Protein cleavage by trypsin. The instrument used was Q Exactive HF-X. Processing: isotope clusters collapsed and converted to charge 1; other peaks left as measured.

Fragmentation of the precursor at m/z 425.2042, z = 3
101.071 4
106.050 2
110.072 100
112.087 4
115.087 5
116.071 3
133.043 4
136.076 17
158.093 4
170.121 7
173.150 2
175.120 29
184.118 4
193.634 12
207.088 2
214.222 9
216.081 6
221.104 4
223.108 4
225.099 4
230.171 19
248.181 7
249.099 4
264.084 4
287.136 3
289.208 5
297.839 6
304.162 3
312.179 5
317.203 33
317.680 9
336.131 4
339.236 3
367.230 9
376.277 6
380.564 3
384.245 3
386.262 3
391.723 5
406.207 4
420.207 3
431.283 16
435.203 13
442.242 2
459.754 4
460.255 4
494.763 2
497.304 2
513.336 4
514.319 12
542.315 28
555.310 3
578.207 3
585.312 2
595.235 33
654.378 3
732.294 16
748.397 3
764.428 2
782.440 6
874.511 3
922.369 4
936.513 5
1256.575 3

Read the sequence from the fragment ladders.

For precursor m/z 425.2042 and charge 3+: neutral mass 1272.591 Da.

The y series goes from the C-terminus, and its starting value is water plus a proton (19.018):
y1 175.120: +156.102 = R
y2 304.162: +129.042 = E
y3 435.203: +131.041 = M
y4 595.235: +160.032 = C(+57.02)
y5 732.294: +137.059 = H
The gap from the last y ion to the whole peptide (MH+) is 541.30, which corresponds to a gap, not read here

b series, N-terminal end first, starting from the mass of a proton (1.007):
b1 317.203: +316.196 = S with the terminal +229.16
b3 542.315: +225.112 = a mass that would fit P + Q

Together the steps give [TMT6plex]-S(225.112 Da)HC[Carbamidomethyl]MER, with each open stretch written as its mass.

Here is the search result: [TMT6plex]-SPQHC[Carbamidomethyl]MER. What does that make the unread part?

225.112: PQ, 225.111 by calculation
Whole peptide: calculated 1272.591 Da, measured 1272.591.

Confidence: secure
Ions assigned:
110.072,immonium H
595.235,y4
317.203,b1
175.120,y1
542.315,b3
230.171,tag ion
732.294,y5
435.203,y3
514.319,a3
289.208,a1
133.043,immonium C(cam)
112.087,immonium R-NH3
101.071,immonium Q
158.093,y1-NH3
386.262,a2
287.136,y2-NH3
578.207,y4-NH3
304.162,y2
420.207,b5++